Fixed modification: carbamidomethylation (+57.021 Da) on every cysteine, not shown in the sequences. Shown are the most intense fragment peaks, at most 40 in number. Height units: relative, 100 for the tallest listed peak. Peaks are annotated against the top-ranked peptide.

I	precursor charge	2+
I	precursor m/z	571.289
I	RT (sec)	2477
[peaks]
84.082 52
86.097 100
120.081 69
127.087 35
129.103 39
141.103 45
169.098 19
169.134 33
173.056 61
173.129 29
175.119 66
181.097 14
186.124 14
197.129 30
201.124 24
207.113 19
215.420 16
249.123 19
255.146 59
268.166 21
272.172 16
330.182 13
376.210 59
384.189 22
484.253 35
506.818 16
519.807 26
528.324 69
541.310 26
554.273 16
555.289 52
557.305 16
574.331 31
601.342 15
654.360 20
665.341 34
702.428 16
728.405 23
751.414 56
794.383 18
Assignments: Imm-L/I at 86.10; Imm-F at 120.08; a2 at 173.13; y1 at 175.12; b2 at 201.12; b3-H2O at 330.18; y5-CH4SO at 601.34; y5 at 665.34; y6 at 794.38
Rank 1: LSFETAM[Oxidation]K[Carbamyl]R
Probability: 70%
Not ruled out: other (prob. 30%)
Measured neutral mass: 1140.563 Da

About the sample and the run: The sample was sourced from Methanococcus maripaludis. Conditions of this sample: strain: JJ (DSM 2067); genome: CP026606; material: cells; medium: McSe medium. Proteolytic enzyme: trypsin. MS2 spectra: HCD, acquired on Q Exactive.